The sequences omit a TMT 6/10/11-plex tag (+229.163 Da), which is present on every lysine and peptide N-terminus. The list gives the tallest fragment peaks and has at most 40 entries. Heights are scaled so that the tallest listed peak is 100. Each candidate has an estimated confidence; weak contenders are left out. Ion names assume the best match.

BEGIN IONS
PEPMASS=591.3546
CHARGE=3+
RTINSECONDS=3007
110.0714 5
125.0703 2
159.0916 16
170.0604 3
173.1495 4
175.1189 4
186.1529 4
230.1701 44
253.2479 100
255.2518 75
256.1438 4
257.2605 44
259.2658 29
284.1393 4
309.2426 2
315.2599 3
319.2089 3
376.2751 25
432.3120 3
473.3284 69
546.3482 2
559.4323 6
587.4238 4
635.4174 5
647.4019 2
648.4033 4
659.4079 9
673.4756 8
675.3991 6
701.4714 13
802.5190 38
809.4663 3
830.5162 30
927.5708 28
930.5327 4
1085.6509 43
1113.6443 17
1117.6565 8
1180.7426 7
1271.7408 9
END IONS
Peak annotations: 159.0916 = immonium W, 230.1701 = tag ion, 376.2751 = y1, 473.3284 = y2, 559.4323 = a1, 587.4238 = b1, 659.4079 = y3, 673.4756 = a2, 701.4714 = b2, 802.5190 = a3, 830.5162 = b3, 927.5708 = b4, 1085.6509 = a5, 1113.6443 = b5
Possible peptides:
* KNEPWWPK (0.99)
Molecular formula: C77[13C]12H133N16[15N]3O18
Theoretical neutral mass: 1771.0390 Da
Mass error: +1.7 ppm
Explained intensity: 51%
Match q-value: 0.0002
Order not shown by the fragments: none

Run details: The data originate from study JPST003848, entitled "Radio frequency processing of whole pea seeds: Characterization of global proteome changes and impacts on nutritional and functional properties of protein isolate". Sample: Lathyrus oleraceus subsp. oleraceus. Conditions of this sample: material: seed protein isolate. Enzyme used for proteolysis: trypsin. Which instrument? Q Exactive.